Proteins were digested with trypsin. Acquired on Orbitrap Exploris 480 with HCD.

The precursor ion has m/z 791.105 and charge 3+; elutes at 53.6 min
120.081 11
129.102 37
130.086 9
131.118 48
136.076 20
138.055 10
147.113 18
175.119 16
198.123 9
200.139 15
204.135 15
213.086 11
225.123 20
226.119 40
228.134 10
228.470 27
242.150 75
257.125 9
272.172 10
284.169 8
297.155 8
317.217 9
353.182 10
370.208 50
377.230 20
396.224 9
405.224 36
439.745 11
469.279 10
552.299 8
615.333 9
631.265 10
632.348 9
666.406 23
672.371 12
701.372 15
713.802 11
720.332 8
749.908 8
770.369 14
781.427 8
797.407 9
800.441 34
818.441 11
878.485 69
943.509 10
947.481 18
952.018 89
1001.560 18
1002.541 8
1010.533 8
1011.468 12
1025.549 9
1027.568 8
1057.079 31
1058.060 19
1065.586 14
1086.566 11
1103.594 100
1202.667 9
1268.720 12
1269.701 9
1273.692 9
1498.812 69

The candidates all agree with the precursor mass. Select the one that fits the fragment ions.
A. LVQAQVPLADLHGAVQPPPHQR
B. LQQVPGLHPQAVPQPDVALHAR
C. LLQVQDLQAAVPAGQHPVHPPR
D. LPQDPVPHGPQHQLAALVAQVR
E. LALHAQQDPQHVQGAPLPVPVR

Candidate B. How many b and y ions match? 3 for A, 20 for B, 3 for C, 1 for D and 1 for E.

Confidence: 99%
Marked peaks:
ion	m/z
y10	1103.594
y18++	952.018
b2	242.150
y14	1498.812
y8	878.485
b3	370.208
int(PQ)	226.119
int(PGLH)	405.224
y20-NH3++	1057.079
y6	666.406
b2-NH3	225.123
y19++	1001.560
y1	175.119
int(QV-CO)	200.139
y20++	1065.586
b12	1268.720
y8++	439.745
int(PD)	213.086
y15++	818.441
y10-NH3	1086.566
b3-NH3	353.182
int(QV)	228.134
y18-NH3++	943.509
b4	469.279
int(PQ-CO)	198.123
y11	1202.667
int(QQ)	257.125
int(PQAV)	396.224
y12	1273.692
y10++	552.299
y7	781.427
y5++	284.169
int(PQA)	297.155
y14++	749.908